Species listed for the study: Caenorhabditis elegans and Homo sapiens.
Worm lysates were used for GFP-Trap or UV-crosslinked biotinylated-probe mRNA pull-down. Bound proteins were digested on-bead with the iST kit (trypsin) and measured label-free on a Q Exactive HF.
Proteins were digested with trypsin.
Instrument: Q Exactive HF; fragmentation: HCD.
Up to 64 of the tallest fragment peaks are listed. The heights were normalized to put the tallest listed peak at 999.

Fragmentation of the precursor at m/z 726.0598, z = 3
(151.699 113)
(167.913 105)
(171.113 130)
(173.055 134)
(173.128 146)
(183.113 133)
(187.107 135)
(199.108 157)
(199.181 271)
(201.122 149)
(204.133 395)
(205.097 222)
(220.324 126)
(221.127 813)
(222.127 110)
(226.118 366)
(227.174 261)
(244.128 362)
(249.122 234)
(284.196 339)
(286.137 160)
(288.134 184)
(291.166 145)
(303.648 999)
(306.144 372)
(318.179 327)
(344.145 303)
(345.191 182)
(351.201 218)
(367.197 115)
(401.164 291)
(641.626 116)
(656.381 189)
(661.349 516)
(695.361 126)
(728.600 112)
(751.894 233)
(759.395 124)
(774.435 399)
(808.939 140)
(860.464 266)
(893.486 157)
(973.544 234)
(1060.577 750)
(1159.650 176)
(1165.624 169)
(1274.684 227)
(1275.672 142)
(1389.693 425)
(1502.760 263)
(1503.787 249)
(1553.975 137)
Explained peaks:
y2: 204.13
y3: 351.20
y7: 860.46
y8: 973.54
y9: 1060.58
y10: 1159.65
y11: 1274.68
y12: 1389.69
y12++: 695.36
y13: 1502.76
y13++: 751.89
y16++: 893.49
b3: 244.13
y2-NH3: 187.11
b3-H2O: 226.12
b7-H2O: 656.38
internal-GLI: 284.20
internal-TFG-H2O: 288.13
internal-TFG: 306.14
internal-FGL: 318.18
internal-LDD: 344.15
Suggested sequence: AATFGLILDDVSLTH[Carbamidomethyl]LTFGK
Match probability: 70%
Alternatives: none